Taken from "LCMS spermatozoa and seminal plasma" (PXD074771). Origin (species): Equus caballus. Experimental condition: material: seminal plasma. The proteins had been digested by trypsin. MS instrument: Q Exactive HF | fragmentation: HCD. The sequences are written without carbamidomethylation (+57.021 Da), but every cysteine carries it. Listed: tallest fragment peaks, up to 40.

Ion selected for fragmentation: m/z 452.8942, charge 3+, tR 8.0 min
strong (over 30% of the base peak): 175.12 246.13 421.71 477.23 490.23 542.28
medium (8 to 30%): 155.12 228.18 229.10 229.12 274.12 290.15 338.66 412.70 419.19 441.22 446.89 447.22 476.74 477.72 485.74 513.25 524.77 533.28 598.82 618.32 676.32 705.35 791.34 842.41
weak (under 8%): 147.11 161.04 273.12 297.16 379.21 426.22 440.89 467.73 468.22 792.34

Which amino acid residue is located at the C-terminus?
It is arginine (R).

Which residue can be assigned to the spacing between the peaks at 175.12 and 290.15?
The observed gap, 115.03, agrees with the residue mass of aspartate (D), 115.03.

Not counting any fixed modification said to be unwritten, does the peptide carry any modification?
Nope.

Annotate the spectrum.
{"a(2)": 246.13, "y(1)": 175.12, "y(9)(2+)": 542.28, "y(4)": 490.23, "y(7)(2+)": 421.71, "y(8)-NH3(2+)": 477.23, "prec-NH3(3+)": 447.22, "y(6)": 705.35, "y(7)": 842.41, "y(7)-H2O(2+)": 412.70, "y(2)": 290.15, "y(10)(2+)": 598.82, "y(5)": 618.32, "b(2)": 274.12, "y(3)": 419.19, "y(8)-H2O(2+)": 476.74, "prec-H2O(3+)": 446.89, "y(9)-H2O(2+)": 533.28, "y(8)(2+)": 485.74, "y(2)-NH3": 273.12, "int(LQH)": 379.21}

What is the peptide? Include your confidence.
CLLQHSKAEDR
Reliability: 99%
Looks chimeric with: IDYSHNR, 2+, precursor 452.72. Ions: y(3) 426.22, y(4) 513.25, y(5) 676.32, y(6) 791.34